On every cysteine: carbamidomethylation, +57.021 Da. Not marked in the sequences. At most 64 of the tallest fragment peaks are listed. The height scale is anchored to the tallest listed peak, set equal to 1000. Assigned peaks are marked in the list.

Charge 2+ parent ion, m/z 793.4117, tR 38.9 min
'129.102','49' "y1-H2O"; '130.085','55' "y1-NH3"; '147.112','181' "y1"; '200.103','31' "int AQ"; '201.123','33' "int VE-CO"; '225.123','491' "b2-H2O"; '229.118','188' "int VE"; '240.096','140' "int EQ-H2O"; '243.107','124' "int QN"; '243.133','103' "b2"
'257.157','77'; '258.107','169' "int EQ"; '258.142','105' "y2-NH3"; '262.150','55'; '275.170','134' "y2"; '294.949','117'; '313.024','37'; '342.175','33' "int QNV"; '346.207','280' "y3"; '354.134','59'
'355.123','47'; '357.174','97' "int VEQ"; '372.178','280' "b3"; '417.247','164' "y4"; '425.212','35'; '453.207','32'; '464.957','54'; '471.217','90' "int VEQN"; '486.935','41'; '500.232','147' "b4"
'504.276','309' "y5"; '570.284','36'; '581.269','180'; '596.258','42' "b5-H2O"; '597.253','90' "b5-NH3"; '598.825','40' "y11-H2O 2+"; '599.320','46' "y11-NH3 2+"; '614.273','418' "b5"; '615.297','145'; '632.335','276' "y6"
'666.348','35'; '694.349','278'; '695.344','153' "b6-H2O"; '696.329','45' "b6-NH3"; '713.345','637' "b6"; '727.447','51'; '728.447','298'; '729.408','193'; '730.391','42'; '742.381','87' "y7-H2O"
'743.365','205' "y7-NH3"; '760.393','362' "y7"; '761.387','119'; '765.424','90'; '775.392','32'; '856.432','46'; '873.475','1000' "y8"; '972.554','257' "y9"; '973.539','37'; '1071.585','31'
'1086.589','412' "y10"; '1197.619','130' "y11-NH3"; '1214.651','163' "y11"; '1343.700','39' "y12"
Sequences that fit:
- [Acetyl]-TVEQNVLQQSAAQK: confident
PTMs: acetylation on the N-terminus | Calculated mass: 1584.8107 Da | Error: -1.2 ppm | Matched intensity: 78% | Bond coverage: 12 of 13 | Source protein: Ubiquitin carboxyl-terminal hydrolase 25 (USP25, Q9UHP3) | Organism: Homo sapiens

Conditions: The origin of the sample is Homo sapiens. Digestion enzyme: trypsin. Fragmentation mode: HCD.